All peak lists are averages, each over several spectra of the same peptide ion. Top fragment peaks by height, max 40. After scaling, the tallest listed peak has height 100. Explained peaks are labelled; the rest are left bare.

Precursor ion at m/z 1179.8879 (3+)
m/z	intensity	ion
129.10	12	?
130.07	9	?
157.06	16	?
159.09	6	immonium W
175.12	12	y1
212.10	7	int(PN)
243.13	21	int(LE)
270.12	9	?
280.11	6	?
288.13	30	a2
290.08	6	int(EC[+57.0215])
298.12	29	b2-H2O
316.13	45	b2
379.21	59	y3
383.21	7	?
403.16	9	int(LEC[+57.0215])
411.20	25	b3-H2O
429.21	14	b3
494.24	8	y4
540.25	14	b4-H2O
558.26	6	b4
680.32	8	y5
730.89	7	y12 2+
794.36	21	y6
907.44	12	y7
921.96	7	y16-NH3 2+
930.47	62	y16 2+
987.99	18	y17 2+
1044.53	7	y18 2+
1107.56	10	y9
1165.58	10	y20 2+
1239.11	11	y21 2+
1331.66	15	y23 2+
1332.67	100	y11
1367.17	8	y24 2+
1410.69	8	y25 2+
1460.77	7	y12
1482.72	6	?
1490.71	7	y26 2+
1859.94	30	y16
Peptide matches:
- EWLEC[+57.0215]SAGQFNQIDPNSTKPQSLINWDGFR (prob. 99%)
PTMs: carbamidomethylation on C5 | Calculated mass: 3536.6419 Da | Matched intensity: 91% | Residues the ladder does not order: E1-W2, G8-Q9, N11-Q12, P15-T18, P20-Q21, S22-L23, G28-F29

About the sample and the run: The sample was prepared from Escherichia coli. Fragmentation | HCD.